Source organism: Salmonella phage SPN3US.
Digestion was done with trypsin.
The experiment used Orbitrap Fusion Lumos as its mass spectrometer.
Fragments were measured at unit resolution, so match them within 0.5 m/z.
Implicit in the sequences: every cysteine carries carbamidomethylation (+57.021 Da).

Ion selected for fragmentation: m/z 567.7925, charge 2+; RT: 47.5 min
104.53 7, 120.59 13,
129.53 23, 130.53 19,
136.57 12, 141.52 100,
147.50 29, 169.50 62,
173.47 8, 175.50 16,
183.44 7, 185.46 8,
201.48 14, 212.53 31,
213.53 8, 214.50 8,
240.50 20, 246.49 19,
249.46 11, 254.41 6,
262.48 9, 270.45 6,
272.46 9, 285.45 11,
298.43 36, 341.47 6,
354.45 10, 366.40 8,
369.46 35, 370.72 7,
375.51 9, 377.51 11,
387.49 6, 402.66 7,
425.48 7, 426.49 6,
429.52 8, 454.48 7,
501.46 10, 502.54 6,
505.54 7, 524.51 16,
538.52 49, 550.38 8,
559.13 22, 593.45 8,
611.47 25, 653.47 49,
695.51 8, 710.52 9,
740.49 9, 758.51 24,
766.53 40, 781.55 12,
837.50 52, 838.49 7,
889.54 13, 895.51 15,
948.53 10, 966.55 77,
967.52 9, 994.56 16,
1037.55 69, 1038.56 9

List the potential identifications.
1. PAEAIDYISR: secure

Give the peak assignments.
y1 at 175.50, y2 at 262.48, y3 at 375.51, y4 at 538.52, y5 at 653.47, y6 at 766.53, y7 at 837.50, y8 at 966.55, y9 at 1037.55, b2 at 169.50, b3 at 298.43, b4 at 369.46, a3 at 270.45, a4 at 341.47, a5 at 454.48, parent-H2O++ at 559.13, y7 13C at 838.49, y8 13C at 967.52, y9 13C at 1038.56

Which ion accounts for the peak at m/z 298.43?
Peak m/z 298.43 -> b3: the first 3 residues (PAE), charge 1+.

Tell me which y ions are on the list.
y1, y2, y3, y4, y5, y6, y7, y8 and y9.

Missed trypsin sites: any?
No.

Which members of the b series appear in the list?
b2, b3 and b4.